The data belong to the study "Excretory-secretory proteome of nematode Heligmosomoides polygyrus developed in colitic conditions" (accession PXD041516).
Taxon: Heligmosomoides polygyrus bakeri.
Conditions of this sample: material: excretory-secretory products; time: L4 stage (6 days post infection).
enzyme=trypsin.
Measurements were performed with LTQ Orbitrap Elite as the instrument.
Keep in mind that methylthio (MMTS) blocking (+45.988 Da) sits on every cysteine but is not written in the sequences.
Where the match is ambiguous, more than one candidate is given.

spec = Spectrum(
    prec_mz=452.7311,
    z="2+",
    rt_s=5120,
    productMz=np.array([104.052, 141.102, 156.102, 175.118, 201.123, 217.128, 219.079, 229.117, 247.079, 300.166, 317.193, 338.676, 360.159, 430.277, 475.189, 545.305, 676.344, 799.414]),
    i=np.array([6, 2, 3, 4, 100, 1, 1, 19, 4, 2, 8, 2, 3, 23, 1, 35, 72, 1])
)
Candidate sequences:
- DIMDLAAR (prob. 99%)
Calculated monoisotopic mass: 903.4484 Da | Cleavages seen: 5 of 7 | Observed mass: 903.448 Da | Stretches of unproven order: D1-I2
Ion assignments: 104.052 = imm(M) | 175.118 = y1 | 201.123 = a2 | 229.117 = b2 | 300.166 = y3-NH3 | 317.193 = y3 | 338.676 = y6++ | 360.159 = b3 | 430.277 = y4 | 475.189 = b4 | 545.305 = y5 | 676.344 = y6